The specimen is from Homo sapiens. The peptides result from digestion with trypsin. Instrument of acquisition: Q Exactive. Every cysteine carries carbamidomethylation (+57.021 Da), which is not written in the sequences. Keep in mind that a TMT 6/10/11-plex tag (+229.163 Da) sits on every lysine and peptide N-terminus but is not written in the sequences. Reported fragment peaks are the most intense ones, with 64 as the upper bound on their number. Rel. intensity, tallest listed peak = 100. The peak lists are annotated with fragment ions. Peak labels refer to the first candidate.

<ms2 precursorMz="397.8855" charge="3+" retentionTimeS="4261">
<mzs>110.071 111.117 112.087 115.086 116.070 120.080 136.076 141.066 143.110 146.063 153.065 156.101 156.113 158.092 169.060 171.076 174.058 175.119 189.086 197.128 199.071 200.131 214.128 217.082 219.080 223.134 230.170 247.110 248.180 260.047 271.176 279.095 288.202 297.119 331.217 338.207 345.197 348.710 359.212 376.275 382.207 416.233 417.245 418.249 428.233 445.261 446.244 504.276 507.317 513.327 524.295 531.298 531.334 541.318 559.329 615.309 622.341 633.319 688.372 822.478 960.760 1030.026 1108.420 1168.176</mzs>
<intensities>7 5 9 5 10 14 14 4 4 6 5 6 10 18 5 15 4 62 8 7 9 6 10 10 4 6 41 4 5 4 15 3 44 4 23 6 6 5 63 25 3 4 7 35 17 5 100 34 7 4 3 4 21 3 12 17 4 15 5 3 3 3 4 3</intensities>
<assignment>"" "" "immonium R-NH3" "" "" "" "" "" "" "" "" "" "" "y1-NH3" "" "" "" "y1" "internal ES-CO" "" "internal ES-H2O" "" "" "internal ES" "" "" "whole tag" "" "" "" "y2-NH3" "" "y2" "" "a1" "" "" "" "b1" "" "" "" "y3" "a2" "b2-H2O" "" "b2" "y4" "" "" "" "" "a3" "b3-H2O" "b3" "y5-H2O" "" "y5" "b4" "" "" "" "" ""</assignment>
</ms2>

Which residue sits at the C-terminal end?
R, arginine.

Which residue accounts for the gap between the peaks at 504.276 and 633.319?
The residue mass of glutamate (E) is 129.043, which matches the gap of 129.043.

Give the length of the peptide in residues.
8 residues long.

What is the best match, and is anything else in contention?
ESIESEIR
Chance of being right: 0.99

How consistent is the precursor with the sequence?
By calculation the m/z is 397.8855, which means an error of +0.1 ppm.

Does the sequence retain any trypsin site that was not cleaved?
None present.

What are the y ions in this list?
y1, y2, y3, y4 and y5.

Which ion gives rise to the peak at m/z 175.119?
Identity of m/z 175.119: y1 - the last residue (R), charge 1+.